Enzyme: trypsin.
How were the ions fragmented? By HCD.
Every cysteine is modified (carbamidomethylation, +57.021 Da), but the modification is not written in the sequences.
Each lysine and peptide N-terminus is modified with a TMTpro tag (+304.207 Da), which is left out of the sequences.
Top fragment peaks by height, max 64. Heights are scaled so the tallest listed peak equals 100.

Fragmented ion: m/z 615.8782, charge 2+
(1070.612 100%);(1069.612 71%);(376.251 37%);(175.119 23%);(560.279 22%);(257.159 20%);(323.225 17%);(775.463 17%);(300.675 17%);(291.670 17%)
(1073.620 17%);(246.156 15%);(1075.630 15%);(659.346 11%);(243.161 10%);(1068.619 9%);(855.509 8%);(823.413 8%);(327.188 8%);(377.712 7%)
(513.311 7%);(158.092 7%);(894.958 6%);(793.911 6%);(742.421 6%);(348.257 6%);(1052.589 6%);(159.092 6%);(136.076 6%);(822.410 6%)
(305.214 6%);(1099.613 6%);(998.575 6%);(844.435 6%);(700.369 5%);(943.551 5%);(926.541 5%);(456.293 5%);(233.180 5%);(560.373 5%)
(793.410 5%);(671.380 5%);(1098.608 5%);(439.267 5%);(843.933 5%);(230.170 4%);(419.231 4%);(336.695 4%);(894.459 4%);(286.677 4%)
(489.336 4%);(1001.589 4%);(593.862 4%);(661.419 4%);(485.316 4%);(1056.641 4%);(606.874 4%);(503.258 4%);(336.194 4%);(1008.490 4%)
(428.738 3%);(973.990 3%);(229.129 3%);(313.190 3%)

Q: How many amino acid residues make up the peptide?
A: 9 residues long.

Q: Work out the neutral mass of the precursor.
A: In daltons, 1229.742, from (m/z − 1.00728) × 2.

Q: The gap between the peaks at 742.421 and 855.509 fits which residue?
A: The interval measures 113.088 and matches leucine or isoleucine (L/I), residue mass 113.084.

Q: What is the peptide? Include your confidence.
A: ALATNPALR (confidence 99%)

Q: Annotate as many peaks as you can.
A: y1 = 175.119, y4 = 456.293, y6 = 671.380, y6 2+ = 336.194, y7 = 742.421, y8 = 855.509, b1 = 376.251, b2 = 489.336, b3 = 560.373, b4 = 661.419, b5 = 775.463, b7 = 943.551, b8 = 1056.641, y1-NH3 = 158.092, y4-NH3 = 439.267, y6-H2O 2+ = 327.188, a1 = 348.257, precursor-H2O 2+ = 606.874, cleaved tag = 305.214

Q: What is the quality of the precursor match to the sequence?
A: With a calculated m/z of 615.8781, the error comes to +0.2 ppm.

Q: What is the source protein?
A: E3 ubiquitin-protein ligase UBR4 (Ubr4, A2AN08), residues 3886 to 3894.

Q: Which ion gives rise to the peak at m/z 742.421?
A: m/z 742.421 = y7; the last 7 residues (ATNPALR), charge 1+.